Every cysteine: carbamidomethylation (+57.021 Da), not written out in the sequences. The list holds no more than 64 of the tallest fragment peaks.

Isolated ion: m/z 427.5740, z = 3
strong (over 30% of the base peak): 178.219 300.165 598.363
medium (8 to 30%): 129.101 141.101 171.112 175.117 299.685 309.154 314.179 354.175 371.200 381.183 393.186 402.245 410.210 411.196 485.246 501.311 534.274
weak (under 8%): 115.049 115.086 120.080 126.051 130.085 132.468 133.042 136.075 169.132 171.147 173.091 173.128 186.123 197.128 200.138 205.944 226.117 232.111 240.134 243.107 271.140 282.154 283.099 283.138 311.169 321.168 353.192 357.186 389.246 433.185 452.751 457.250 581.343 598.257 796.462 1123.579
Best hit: NK[+114.0429]QPTPVNIR
Conf.: 99%
Modified residues: a diglycine remnant of ubiquitin on K2; Molecular formula: C54H93N19O17; Theoretical neutral mass: 1279.6997 Da; Precursor error: +0.4 ppm; Explained intensity: 33%; Bond coverage: 6 of 9; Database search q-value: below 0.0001; Source protein: Chromatin target of PRMT1 protein (CHTOP, Q9Y3Y2); Protein positions: 29-38; Neutral mass: 1279.700 Da; Order not shown by the fragments: N1-K2, P4-T5, N8-I9
Matched peaks: y1 = 175.117, b4-17(2+) = 283.138, y5(2+) = 299.685, internal PVN = 311.169, b2 = 357.186, y3 = 402.245, a3 = 457.250, b3 = 485.246, y4 = 501.311, y5 = 598.363, y7 = 796.462

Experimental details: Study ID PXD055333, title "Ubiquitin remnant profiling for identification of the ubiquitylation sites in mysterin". The origin of the sample is Homo sapiens. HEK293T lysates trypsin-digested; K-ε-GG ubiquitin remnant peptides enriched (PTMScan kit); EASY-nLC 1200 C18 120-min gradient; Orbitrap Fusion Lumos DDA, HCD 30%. Sample details: strain: HEK293T; material: cells; genotype: mysterin wild type overexpression; extract: K-ε-GG ubiquitin remnant peptide enrichment. The digest was prepared with trypsin. The instrument in this experiment was Orbitrap Fusion Lumos; ions were fragmented by HCD.